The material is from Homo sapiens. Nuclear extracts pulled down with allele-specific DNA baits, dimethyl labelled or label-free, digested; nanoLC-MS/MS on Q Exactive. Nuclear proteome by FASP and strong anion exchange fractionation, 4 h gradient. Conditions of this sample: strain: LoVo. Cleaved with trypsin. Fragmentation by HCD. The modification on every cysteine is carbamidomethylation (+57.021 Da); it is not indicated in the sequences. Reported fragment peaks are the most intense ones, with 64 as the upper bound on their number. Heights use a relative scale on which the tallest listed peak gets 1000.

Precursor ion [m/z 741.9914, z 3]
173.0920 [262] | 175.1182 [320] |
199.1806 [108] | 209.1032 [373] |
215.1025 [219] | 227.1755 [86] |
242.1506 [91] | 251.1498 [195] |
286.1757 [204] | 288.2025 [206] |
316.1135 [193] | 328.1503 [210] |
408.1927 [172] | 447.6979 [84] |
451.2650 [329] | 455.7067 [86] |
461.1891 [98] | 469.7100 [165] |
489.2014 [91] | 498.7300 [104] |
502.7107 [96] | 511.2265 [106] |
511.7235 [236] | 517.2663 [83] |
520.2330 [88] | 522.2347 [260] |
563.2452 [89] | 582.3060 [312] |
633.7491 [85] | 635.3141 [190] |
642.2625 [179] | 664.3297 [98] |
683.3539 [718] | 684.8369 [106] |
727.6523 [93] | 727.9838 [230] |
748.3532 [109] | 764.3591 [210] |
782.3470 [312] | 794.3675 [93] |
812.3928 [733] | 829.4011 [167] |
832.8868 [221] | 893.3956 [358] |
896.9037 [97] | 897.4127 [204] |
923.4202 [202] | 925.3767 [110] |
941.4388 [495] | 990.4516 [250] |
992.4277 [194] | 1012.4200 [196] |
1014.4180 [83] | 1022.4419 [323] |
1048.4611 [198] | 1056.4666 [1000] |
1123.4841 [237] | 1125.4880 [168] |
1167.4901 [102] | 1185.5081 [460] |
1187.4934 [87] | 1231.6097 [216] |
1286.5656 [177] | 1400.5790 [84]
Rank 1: (carb)-HAHKFCNTEDEETMYLR
Assignment confidence: secure, 99%
Precursor error: +2.3 ppm | Share of listed intensity explained: 52% | Protein match: STING ER exit protein (STEEP1, Q9H5V9) | Stretches of unproven order: A2-K4
Labelled peaks: y(8)+ at 1056.4666, y(6)+ at 812.3928, y(5)+ at 683.3539, y(7)+ at 941.4388, y(9)+ at 1185.5081, internal-AH at 209.1032, y(3)+ at 451.2650, y(16)++ at 1022.4419, y(1)+ at 175.1182, y(4)+ at 582.3060, b(8)-NH3++ at 511.7235, y(2)+ at 288.2025, y(7)-H2O+ at 923.4202, b(10)++ at 642.2625, y(10)+ at 1286.5656, internal-MYL at 408.1927, b(7)++ at 469.7100, b(8)-H2O++ at 511.2265, y(9)-H2O+ at 1167.4901, b(7)-NH3++ at 461.1891, b(5)+ at 664.3297, b(8)++ at 520.2330, b(10)-NH3++ at 633.7491, y(11)+ at 1400.5790, b(4)+ at 517.2663